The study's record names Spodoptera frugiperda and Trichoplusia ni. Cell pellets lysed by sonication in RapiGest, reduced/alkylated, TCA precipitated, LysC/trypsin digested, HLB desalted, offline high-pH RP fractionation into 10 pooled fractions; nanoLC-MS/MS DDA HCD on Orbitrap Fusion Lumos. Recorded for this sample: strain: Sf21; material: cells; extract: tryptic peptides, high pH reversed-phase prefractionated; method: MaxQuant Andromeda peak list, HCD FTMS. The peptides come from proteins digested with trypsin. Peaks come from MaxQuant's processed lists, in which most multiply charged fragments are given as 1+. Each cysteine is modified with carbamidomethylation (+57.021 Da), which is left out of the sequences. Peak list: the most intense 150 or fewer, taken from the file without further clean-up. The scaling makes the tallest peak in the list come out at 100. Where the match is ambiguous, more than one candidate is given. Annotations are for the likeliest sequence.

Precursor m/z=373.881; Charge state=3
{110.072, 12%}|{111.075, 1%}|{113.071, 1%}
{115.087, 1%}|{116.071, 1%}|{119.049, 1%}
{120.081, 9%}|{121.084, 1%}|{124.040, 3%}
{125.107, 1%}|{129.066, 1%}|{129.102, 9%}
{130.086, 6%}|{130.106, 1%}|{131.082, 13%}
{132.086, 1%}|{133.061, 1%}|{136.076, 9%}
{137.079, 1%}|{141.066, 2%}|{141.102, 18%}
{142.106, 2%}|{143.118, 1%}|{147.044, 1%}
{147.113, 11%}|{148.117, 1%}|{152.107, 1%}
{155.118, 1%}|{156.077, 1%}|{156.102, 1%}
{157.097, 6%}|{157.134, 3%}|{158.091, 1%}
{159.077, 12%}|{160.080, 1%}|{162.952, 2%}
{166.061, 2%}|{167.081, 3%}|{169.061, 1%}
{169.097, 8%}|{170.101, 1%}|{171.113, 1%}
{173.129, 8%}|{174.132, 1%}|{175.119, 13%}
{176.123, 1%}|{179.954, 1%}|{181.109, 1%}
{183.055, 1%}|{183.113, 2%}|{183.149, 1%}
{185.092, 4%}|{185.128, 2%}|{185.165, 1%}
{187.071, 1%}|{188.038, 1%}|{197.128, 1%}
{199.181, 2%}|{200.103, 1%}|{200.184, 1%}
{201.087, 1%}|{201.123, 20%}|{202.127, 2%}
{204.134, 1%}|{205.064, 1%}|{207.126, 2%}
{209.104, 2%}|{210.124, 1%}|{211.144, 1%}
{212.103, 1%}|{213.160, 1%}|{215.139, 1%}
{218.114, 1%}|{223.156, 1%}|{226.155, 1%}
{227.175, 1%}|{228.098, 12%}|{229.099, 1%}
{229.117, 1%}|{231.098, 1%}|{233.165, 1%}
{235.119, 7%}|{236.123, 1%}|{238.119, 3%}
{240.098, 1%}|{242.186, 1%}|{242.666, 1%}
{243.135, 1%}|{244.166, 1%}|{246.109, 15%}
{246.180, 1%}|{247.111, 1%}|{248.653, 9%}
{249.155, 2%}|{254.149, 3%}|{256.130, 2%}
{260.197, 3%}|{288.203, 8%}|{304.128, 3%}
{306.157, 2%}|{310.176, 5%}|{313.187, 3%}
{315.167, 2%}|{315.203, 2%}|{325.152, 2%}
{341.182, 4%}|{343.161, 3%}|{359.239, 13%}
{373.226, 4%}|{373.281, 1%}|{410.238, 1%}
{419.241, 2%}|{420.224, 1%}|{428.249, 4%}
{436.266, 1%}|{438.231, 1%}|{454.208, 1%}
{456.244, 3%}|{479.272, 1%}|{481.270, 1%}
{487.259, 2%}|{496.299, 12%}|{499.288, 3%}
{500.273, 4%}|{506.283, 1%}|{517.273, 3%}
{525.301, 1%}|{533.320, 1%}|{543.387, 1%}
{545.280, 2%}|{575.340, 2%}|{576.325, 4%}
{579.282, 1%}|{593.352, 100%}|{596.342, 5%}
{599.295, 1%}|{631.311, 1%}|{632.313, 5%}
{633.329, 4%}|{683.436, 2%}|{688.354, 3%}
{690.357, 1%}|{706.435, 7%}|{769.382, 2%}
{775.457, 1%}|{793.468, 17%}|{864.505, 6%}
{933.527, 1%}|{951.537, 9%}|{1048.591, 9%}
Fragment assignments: 593.352: y5, 201.123: SL internal, 141.102: a2, 793.468: y7, 246.109: SAS internal, 131.082: SA-CO internal, 359.239: y3, 175.119: y1, 159.077: SA internal, 110.072: immonium H, 496.299: y4, 228.098: SAS-H2O internal, 248.653: y4^2+, 1048.591: y10, 951.537: y9, 169.097: b2, 288.203: y2, 173.129: SL-CO internal, 235.119: PH internal, 706.435: y6, 157.097: PS-CO internal, 864.505: y8, 576.325: y5-NH3, 185.092: PS internal, 157.134: AL-CO internal, 238.119: b3-H2O, 167.081: PS-H2O internal, 343.161: PSAS internal, 456.244: PSASL internal, 419.241: LPHA internal, 249.155: y4^2+ isotope, 183.113: SL-H2O internal, 202.127: SL internal isotope, 185.128: AL internal, 256.130: b3, 209.104: HA internal, 142.106: a2 isotope, 306.157: PHA internal, 207.126: PH-CO internal, 141.066: SA-H2O internal, 247.111: SAS internal isotope, 933.527: y9-H2O, 158.091: y1-NH3, 479.272: y4-NH3, 229.099: SAS-H2O internal isotope, 174.132: SL-CO internal isotope, 170.101: b2 isotope, 775.457: y7-H2O, 211.144: LP internal, 236.123: PH internal isotope, 132.086: SA-CO internal isotope, 183.149: LP-CO internal, 160.080: SA internal isotope, 176.123: y1 isotope, 111.075: immonium H isotope, 181.109: HA-CO internal
Plausible peptides: {"APSASLPHALR": "99%"}
Elemental formula: C49H82N16O14; Calculated monoisotopic mass: 1118.6196 Da; Cleavages seen: 10 of 10; Protein match: Elongation factor 1-beta' (LOC118271654, A0A2H1WH12); Taxon: Spodoptera frugiperda; Neutral mass: 1118.621 Da; Order not fixed by the main ion series: none